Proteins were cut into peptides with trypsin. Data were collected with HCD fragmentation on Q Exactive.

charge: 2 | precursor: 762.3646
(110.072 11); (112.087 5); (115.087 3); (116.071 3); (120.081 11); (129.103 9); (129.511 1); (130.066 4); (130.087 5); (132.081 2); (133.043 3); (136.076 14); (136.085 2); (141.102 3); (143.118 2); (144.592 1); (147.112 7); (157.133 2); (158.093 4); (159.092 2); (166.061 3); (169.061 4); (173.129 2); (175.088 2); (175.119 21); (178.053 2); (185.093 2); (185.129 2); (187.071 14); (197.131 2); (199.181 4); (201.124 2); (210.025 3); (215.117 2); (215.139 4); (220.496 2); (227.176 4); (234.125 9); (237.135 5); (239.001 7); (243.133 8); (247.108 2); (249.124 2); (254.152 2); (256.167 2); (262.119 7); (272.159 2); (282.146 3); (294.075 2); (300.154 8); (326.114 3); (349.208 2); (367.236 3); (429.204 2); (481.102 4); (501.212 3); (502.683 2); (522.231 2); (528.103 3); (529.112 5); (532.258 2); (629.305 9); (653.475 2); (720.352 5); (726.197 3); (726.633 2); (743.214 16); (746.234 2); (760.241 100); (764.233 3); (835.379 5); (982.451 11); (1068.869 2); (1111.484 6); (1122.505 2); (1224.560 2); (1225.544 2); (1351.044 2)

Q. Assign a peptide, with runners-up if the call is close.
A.
- EGLLEFDNQETTK (high, 99%)

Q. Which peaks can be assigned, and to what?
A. y1 +K at 147.112, y3 +TT at 349.208, y6 +NQE at 720.352, y7 +D at 835.379, y8 +F at 982.451, y9 +E at 1111.484, y10 +L at 1224.560, b2 +EG at 187.071, b3 +L at 300.154, y1-18 at 129.103, y1-17 at 130.087, b2-18 at 169.061, b3-18 at 282.146, a3 at 272.159, imm F at 120.081

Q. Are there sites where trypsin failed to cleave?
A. Missed sites: 0.

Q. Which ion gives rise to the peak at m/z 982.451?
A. m/z 982.451 = y8; the last 8 residues (FDNQETTK), charge 1+.

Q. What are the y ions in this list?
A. y1, y3, y6, y7, y8, y9 and y10.